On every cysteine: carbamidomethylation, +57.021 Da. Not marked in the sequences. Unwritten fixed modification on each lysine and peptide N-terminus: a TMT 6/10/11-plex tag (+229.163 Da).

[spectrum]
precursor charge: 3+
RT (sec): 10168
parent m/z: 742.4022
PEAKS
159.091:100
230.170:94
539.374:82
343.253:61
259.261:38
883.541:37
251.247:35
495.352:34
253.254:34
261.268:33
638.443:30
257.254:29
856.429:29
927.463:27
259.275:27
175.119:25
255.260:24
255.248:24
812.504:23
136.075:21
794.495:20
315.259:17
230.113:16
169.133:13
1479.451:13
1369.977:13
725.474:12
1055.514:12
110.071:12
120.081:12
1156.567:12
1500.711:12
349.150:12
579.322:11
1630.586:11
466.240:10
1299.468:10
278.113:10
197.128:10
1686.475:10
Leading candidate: IPVVSSAWTQAYNLYQR
Est. probability: 99%
Competing matches: -
Molecular formula: C100[13C]4H158N25[15N]O28 | Theoretical neutral mass: 2224.1843 Da | Backbone bonds with an ion: 13 of 16 | From protein: Perilipin-2 (MGAL_10B009849, A0A8B6C3Q2) | Protein's organism: Mytilus galloprovincialis | Order taken from the database: P2-V3, Y12-N13, Y15-Q16
Peak labels: imm. Y (136.075) | imm. W (159.091) | internal-PV-CO (169.133) | y1+ (175.119) | internal-PV (197.128) | internal-TQ (230.113) | whole tag (230.170) | internal-YN (278.113) | a1+ (315.259) | b1+ (343.253) | internal-AYN (349.150) | y3+ (466.240) | b3+ (539.374) | y4+ (579.322) | b4+ (638.443) | b5+ (725.474) | b6-H2O+ (794.495) | b6+ (812.504) | y6+ (856.429) | b7+ (883.541) | y7+ (927.463) | y8+ (1055.514) | y9+ (1156.567) | y12+ (1500.711)

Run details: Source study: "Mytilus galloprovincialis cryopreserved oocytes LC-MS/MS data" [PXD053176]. Organism(s): Mytilus galloprovincialis. Proteolytic enzyme: trypsin. The peptides were measured on LTQ Orbitrap Elite.